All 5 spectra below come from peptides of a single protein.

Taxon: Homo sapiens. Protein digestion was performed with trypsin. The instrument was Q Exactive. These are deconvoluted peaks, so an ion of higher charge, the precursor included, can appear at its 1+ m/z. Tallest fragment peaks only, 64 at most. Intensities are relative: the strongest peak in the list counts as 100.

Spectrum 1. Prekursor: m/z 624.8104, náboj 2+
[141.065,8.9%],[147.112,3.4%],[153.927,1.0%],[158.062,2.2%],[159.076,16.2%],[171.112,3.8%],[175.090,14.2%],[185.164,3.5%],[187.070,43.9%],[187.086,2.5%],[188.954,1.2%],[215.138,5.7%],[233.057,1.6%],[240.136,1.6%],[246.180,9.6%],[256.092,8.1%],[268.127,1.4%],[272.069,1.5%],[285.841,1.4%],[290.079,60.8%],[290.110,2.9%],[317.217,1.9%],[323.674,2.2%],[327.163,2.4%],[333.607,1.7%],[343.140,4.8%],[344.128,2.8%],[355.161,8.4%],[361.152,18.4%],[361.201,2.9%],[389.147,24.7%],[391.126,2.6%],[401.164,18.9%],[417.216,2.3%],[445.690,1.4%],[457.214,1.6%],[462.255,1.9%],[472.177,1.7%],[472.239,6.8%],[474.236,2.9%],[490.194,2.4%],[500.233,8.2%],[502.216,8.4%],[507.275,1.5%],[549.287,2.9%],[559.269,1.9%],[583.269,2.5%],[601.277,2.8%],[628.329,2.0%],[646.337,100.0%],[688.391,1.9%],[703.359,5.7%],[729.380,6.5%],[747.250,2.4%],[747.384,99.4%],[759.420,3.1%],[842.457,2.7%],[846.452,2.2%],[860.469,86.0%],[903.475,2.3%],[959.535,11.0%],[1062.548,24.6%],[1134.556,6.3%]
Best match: GECVITPSTDVK (99%)
Fragment ions:
147.112,y1
159.076,a2
187.070,b2
215.138,internal IT
233.057,internal EC
246.180,y2
272.069,b3-18
290.079,b3
323.674,y6(2+)
361.152,a4
389.147,b4
401.164,internal PSTD
417.216,internal CVIT
462.255,y4
500.233,internal PSTDV
549.287,y5
628.329,y6-18
646.337,y6
729.380,y7-18
747.384,y7
842.457,y8-18
860.469,y8
959.535,y9
1062.548,y10

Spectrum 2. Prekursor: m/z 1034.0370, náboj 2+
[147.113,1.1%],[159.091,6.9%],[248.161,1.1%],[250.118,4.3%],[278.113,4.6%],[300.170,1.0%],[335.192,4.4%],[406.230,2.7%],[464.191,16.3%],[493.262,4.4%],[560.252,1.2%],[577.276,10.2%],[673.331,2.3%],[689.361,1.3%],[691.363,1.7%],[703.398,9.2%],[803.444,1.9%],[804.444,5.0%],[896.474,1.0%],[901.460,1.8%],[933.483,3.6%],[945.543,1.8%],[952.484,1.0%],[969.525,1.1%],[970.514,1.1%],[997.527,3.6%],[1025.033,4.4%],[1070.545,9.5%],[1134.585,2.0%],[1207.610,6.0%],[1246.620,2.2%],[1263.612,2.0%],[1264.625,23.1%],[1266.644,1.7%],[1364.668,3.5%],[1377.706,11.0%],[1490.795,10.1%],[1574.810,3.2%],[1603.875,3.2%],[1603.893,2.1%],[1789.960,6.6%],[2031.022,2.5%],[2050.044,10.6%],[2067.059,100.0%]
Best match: NYWLLIGHHETPLSASTK (99%)
Fragment ions:
147.113,y1
159.091,immonium W
248.161,y2
250.118,a2
278.113,b2
300.170,internal WL
335.192,y3
406.230,y4
464.191,b3
493.262,y5
560.252,b4-17
577.276,b4
673.331,b5-17
689.361,y13(2+)
703.398,y7
803.444,b6
804.444,y8
901.460,b16-18(2+)
933.483,y9
969.525,a8
997.527,b8
1025.033,parent-18(2+)
1070.545,y10
1134.585,b9
1207.610,y11
1263.612,b10
1264.625,y12
1364.668,b11
1377.706,y13
1490.795,y14
1574.810,b13
1603.875,y15
1789.960,y16
2067.059,parent

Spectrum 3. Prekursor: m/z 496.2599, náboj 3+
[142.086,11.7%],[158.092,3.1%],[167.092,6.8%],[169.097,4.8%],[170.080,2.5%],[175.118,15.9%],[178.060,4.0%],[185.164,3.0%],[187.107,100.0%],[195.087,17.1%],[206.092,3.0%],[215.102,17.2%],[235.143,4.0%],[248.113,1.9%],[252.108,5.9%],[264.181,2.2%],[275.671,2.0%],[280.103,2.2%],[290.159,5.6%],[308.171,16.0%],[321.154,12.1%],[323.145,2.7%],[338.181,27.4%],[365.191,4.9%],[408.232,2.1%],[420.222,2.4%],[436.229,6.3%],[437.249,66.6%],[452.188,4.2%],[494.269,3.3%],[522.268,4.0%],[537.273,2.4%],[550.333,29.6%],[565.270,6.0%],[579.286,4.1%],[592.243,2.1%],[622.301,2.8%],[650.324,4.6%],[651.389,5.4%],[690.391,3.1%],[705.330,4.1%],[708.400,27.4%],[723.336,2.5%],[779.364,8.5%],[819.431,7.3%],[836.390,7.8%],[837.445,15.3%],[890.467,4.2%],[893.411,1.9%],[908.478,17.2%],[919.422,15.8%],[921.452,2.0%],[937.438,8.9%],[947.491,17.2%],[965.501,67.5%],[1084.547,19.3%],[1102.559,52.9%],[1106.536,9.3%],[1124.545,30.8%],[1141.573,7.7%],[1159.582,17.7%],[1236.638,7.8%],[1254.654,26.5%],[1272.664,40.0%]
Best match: DVLGHGAEGTIVYR (99%)
Fragment ions:
158.092,y1-17
167.092,internal GH-28
175.118,y1
187.107,a2
195.087,internal GH
215.102,b2
252.108,internal GHG
275.671,y4(2+)
308.171,internal LGH
321.154,y2-17
323.145,internal GHGA
338.181,y2
365.191,internal LGHG
420.222,y3-17
437.249,y3
494.269,a5
522.268,b5
550.333,y4
579.286,b6
650.324,b7
690.391,y6-18
708.400,y6
779.364,b8
819.431,y7-18
836.390,b9
837.445,y7
890.467,y8-18
908.478,y8
919.422,b10-18
937.438,b10
947.491,y9-18
965.501,y9
1084.547,y10-18
1102.559,y10
1141.573,y11-18
1159.582,y11
1254.654,y12-18
1272.664,y12

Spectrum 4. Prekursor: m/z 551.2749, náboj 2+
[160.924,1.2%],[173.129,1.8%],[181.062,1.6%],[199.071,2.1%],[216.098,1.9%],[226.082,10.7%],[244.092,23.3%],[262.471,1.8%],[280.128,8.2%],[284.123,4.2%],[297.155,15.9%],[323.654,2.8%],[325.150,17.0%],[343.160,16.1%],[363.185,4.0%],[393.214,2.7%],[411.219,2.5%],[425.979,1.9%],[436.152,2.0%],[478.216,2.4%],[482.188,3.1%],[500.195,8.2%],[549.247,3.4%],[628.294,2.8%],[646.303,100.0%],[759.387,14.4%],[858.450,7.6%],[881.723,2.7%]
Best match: ENVIPADSEK (99%)
Fragment ions:
216.098,a2
226.082,b2-18
244.092,b2
284.123,internal PAD
323.654,y6(2+)
325.150,b3-18
343.160,b3
363.185,y3
478.216,y4
500.195,internal PADSE
549.247,y5
628.294,y6-18
646.303,y6
759.387,y7
858.450,y8

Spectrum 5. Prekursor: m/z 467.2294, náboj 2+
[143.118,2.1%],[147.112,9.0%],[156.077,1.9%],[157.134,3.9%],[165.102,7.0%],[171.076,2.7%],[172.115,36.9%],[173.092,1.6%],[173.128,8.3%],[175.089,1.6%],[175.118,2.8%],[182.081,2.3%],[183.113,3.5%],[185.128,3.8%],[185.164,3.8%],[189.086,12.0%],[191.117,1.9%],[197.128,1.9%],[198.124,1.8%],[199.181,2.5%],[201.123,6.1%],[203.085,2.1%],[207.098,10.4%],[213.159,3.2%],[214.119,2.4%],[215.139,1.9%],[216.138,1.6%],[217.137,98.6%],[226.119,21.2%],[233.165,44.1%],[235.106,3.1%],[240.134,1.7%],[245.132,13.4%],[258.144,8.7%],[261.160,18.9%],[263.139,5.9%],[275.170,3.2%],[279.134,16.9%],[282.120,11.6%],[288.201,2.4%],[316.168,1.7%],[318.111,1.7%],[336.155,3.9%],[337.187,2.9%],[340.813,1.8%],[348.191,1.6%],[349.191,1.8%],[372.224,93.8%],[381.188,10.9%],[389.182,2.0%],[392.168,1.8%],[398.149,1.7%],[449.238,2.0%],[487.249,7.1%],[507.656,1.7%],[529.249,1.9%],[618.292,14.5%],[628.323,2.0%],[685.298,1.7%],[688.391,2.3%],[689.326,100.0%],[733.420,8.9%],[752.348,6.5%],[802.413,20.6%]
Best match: MIAMDPQK (99%)
Fragment ions:
147.112,y1
157.134,internal IA-28
175.089,internal AM-28
185.128,internal IA
198.124,internal PQ-28
203.085,internal AM
217.137,a2
226.119,internal PQ
245.132,b2
258.144,y2-17
275.170,y2
316.168,b3
318.111,internal AMD
372.224,y3
487.249,y4
618.292,y5
689.326,y6
802.413,y7

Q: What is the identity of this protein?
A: Serine/threonine-protein kinase/endoribonuclease IRE1 (ERN1, O75460).

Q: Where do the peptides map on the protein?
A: GECVITPSTDVK (330-341), NYWLLIGHHETPLSASTK (357-374), ENVIPADSEK (388-397), DVLGHGAEGTIVYR (575-588), MIAMDPQK (812-819).

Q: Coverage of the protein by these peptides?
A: A total of 62 of 977 residues (6%).